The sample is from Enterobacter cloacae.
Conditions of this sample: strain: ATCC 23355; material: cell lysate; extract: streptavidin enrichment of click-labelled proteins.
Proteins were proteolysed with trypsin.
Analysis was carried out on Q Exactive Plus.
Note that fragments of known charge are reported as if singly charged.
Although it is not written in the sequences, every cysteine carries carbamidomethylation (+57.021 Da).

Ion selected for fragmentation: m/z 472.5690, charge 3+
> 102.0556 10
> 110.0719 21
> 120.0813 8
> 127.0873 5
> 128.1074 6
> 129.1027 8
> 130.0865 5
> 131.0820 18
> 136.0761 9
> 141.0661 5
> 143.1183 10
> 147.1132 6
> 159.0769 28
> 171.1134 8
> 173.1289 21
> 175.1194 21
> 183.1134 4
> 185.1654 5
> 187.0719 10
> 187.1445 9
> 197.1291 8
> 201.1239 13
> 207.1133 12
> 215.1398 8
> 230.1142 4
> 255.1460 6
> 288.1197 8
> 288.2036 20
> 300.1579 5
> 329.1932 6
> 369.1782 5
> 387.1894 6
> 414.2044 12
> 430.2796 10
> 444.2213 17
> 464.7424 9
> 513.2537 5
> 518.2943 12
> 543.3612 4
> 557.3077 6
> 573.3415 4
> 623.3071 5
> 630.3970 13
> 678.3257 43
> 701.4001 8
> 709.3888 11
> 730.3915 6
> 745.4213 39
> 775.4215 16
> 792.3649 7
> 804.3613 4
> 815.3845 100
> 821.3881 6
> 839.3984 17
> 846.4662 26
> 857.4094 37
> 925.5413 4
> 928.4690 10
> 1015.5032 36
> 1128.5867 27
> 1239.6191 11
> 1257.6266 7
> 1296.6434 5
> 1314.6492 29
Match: TGELSIHCTELR
Match probability: 99%
Lower-ranked matches: n/a
Mods: only the fixed ones | Elemental formula: C58H98N18O21S | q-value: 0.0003
Fragment assignments: imm. E (102.0556), imm. H (110.0719), a2 (131.0820), b2-H2O (141.0661), b2 (159.0769), internal LS-CO (173.1289), y1 (175.1194), internal LS-H2O (183.1134), internal GE (187.0719), internal LS (201.1239), b3 (288.1197), y2 (288.2036), internal GEL (300.1579), internal GELS (387.1894), y7++ (464.7424), y4 (518.2943), y5 (678.3257), y6 (815.3845), y7 (928.4690), y8 (1015.5032), y9 (1128.5867), y10-H2O (1239.6191), y10 (1257.6266), y11-H2O (1296.6434), y11 (1314.6492)